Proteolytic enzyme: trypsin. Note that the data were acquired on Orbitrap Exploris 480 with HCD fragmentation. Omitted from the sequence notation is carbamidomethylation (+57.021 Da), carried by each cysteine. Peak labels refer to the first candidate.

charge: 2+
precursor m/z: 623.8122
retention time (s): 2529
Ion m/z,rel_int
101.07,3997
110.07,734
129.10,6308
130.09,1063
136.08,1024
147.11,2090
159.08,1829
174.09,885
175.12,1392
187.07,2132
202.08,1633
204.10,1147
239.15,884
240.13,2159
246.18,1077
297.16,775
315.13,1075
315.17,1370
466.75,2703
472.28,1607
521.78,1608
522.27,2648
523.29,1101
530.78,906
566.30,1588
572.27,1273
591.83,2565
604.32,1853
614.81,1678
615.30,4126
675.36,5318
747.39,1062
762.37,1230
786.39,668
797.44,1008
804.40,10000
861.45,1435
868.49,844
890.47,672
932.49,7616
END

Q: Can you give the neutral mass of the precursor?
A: (m/z − 1.00728) × 2 = 1245.610 Da.

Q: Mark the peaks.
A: 804.40 = y7, 932.49 = y8, 675.36 = y6, 615.30 = precursor-NH3++, 101.07 = imm Q, 466.75 = y8++, 522.27 = y9-NH3++, 187.07 = b2, 604.32 = y5, 159.08 = a2, 614.81 = precursor-H2O++, 521.78 = y9-H2O++, 566.30 = y10++, 175.12 = y1, 572.27 = b5, 315.13 = b3, 530.78 = y9++, 786.39 = y7-H2O

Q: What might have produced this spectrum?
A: DAQKEAMNLAR
Reliability: near certain, 99%

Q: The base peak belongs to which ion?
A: m/z 804.40 is labelled y7, which refers to the last 7 residues (EAMNLAR), charge 1+.

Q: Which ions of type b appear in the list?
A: b2, b3 and b5.

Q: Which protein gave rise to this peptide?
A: Methionine--tRNA ligase (metG, Q8A3M1, Bacteroides thetaiotaomicron), residues 444 to 454; it is shared, with other genes numbering 3.